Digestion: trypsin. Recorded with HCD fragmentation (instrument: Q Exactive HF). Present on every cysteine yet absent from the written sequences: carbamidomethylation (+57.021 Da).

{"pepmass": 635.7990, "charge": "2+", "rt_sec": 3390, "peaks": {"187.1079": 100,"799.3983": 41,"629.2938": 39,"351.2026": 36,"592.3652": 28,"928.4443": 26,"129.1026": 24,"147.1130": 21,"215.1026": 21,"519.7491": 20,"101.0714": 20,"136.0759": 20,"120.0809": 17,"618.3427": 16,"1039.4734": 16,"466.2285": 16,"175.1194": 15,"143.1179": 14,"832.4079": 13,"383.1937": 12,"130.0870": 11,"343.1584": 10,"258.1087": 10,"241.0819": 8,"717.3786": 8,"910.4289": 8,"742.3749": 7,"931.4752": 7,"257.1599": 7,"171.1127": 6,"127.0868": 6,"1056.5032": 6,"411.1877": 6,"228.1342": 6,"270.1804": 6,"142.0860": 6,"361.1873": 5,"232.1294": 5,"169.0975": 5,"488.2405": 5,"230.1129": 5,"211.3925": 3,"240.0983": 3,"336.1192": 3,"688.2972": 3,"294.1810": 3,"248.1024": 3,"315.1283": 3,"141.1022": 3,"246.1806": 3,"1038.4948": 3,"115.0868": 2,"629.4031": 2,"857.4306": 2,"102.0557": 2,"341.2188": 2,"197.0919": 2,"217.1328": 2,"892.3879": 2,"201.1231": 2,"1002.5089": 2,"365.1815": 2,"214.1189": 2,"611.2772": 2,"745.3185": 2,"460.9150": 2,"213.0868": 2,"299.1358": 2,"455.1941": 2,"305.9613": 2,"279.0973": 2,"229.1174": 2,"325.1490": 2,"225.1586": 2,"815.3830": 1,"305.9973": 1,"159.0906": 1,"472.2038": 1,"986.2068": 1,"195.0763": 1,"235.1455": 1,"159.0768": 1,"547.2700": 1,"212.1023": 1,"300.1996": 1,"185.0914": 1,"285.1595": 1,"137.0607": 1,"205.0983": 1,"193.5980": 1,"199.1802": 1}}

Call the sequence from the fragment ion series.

Charge 2+ and m/z 635.7990 put the neutral mass of the precursor at 1269.583 Da.

y ions: C-terminus first, starting mass water plus a proton (19.018):
y1 147.1130: +128.0952 = K
y2 294.1810: +147.0680 = F
y3 351.2026: +57.0216 = G
y4 466.2285: +115.0259 = D
y5 629.2938: +163.0653 = Y
y6 742.3749: +113.0811 = L/I
y7 799.3983: +57.0234 = G
y8 928.4443: +129.0460 = E
y9 1056.5032: +128.0589 = Q
Gap between the last y ion and the whole peptide (MH+): 214.09 = maybe D + V; order not shown

The b series goes from the N-terminus, and its starting value is a proton (1.007):
b2 215.1026: +214.0953 = maybe D + V; order not shown
b3 343.1584: +128.0558 = Q
b4 472.2038: +129.0454 = E

Partial sequence: <gap 214.0953>QEGLYDGFK. L = Leu or Ile.

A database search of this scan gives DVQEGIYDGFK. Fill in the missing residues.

DV weighs 214.095, for the gap of 214.0953.
The peptide's calculated mass is 1269.588 Da.

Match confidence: secure, 99%
Peak assignments: immonium Q (101.0714); immonium E (102.0557); immonium F (120.0809); y1-H2O (129.1026); y1-NH3 (130.0870); immonium Y (136.0759); int(GI-CO) (143.1179); y1 (147.1130); int(GI) (171.1127); a2 (187.1079); b2-H2O (197.0919); int(GF) (205.0983); b2 (215.1026); int(VQ) (228.1342); int(QE-CO) (230.1129); int(QE-H2O) (240.0983); int(QE) (258.1087); int(YD) (279.0973); y2 (294.1810); int(QEG) (315.1283); b3-H2O (325.1490); int(YDG) (336.1192); b3 (343.1584); y3 (351.2026); y4 (466.2285); b4 (472.2038); y9-H2O²⁺ (519.7491); y5-H2O (611.2772); y5 (629.2938); y6 (742.3749); y7 (799.3983); y8-H2O (910.4289); y8 (928.4443); y9-H2O (1038.4948); y9-NH3 (1039.4734); y9 (1056.5032)